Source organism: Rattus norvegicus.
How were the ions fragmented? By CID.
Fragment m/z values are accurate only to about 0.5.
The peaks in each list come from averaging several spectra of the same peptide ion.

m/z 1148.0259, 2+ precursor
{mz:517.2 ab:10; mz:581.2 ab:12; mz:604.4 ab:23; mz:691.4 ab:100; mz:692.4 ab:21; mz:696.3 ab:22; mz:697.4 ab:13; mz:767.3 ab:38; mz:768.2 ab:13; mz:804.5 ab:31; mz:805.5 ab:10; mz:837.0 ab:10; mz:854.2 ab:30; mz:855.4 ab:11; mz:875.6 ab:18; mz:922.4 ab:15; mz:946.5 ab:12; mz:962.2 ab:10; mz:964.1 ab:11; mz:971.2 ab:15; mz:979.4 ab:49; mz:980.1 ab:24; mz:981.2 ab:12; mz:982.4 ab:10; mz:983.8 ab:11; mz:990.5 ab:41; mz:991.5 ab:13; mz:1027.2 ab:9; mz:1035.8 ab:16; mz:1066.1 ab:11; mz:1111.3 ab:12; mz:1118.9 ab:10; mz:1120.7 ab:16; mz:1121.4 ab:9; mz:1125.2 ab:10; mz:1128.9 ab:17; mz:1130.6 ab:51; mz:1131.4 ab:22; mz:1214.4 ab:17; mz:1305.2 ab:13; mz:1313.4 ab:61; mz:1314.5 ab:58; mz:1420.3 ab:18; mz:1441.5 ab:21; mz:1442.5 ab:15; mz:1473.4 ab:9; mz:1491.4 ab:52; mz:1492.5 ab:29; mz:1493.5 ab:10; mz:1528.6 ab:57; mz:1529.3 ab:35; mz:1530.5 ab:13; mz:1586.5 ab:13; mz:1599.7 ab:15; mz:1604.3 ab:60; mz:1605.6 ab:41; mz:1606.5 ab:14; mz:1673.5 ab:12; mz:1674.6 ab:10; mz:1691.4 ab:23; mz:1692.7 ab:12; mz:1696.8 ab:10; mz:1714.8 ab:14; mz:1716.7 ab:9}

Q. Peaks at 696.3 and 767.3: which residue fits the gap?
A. The spacing comes out at 71.0. That corresponds to alanine (A), residue mass 71.0.

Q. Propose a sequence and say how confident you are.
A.
#1 Q[Gln->pyro-Glu]LLDQDASQC[Carbamidomethyl]YDALSSELQK, 99%

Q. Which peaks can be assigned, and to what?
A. y4 (517.2) | b5 (581.2) | y5 (604.4) | y6 (691.4) | y6 M+1 (692.4) | b6 (696.3) | b7 (767.3) | b7 M+1 (768.2) | y7 (804.5) | y7 M+1 (805.5) | b8 (854.2) | y8 (875.6) | y17^2 (979.4) | y9 (990.5) | y9 M+1 (991.5) | y18^2 (1035.8) | y11 (1313.4) | y11 M+1 (1314.5) | b12 (1420.3) | y12 (1441.5) | y12 M+1 (1442.5) | b13-18 (1473.4) | b13 (1491.4) | b13 M+1 (1492.5) | y13 (1528.6) | b14-18 (1586.5) | y14 (1599.7) | b15-18 (1673.5) | y15 (1714.8)

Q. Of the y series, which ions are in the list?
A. y4, y5, y6, y7, y8, y9, y11, y12, y13, y14, y15, y17 and y18.

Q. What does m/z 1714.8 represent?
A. m/z 1714.8 is labelled y15, which refers to the last 15 residues (DASQCYDALSSELQK), charge 1+.